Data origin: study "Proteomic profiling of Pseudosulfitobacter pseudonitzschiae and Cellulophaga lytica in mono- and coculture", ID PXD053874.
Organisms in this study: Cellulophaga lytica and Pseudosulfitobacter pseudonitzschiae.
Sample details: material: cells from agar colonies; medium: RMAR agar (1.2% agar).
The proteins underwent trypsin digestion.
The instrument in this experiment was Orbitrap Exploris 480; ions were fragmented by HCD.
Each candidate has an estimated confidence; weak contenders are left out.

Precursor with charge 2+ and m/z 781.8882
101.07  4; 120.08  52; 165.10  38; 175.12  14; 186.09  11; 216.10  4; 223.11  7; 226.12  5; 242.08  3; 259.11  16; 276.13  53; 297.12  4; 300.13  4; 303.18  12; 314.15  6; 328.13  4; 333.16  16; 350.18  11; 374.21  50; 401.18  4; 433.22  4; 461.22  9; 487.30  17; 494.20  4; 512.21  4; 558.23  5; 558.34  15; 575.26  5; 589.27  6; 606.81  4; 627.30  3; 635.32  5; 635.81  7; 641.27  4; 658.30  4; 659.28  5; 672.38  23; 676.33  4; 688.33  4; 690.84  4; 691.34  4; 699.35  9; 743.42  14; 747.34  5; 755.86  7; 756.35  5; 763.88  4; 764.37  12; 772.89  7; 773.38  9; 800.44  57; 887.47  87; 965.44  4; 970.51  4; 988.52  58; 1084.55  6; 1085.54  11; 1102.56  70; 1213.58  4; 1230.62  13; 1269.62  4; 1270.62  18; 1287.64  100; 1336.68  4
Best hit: FQGQNTSGANAIAQR [high]
PTMs: none
Backbone bonds with an ion: 13 of 14
Species: Cellulophaga lytica
Neutral mass: 1561.762 Da
Peaks accounted for:
ion	m/z
y_13	1287.64
y_9	887.47
y_11	1102.56
y_10	988.52
y_8	800.44
b_2	276.13
imm. F	120.08
y_3	374.21
y_6	672.38
y_13-NH3	1270.62
y_4	487.30
b_2-NH3	259.11
b_3	333.16
y_5	558.34
y_7	743.42
y_1	175.12
y_12	1230.62
y_2	303.18
internal-QG	186.09
y_11-NH3	1085.54
b_4	461.22
y_14-H2O++	699.35
precursor-NH3++	773.38
y_13-NH3++	635.81
y_11-H2O	1084.55
internal-QGQ	314.15
b_6-NH3	659.28
b_5	575.26
b_5-NH3	558.23
y_13-H2O++	635.32
y_13-H2O	1269.62
internal-GQN	300.13
internal-GQNT	401.18
y_12-H2O++	606.81
y_12-NH3	1213.58
internal-NT	216.10
y_10-H2O	970.51
b_6-H2O	658.30
imm. Q	101.07
a_4	433.22